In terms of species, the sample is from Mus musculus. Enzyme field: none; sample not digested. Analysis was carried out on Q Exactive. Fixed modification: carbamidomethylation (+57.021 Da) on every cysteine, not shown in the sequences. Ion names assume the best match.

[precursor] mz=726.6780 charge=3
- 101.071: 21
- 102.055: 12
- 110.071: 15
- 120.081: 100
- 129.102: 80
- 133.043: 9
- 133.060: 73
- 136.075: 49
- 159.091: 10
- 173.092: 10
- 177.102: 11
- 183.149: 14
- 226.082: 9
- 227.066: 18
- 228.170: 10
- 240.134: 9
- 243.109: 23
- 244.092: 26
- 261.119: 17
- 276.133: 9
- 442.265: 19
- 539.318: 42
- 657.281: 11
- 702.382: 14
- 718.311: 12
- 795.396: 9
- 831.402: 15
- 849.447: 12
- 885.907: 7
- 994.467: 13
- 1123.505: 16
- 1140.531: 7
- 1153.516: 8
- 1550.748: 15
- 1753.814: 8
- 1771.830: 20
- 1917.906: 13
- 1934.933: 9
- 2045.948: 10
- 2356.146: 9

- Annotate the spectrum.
    133.060 y1
  261.119 y2
  228.170 b2
  718.311 b6
  831.402 b7
  994.467 b8
  1123.505 b9
  1550.748 b13
  1917.906 b16
  2045.948 b17
  243.109 y2-H2O
  244.092 y2-NH3
  1753.814 b15-NH3
  276.133 int FQ
  101.071 Q immonium
  102.055 E immonium
  120.081 F immonium
  133.043 C(cam) immonium
  136.075 Y immonium

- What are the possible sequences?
  VKTNCDLYEKLGEYGFQN
Estimated confidence: confident

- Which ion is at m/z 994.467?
  m/z 994.467 corresponds to b8, i.e. the first 8 residues (VKTNCDLY), charge 1+.

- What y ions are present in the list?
  y1 and y2.

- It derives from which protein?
  Albumin (Alb, P07724), residues 412 to 429.

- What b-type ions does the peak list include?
  b2, b6, b7, b8, b9, b13, b16 and b17.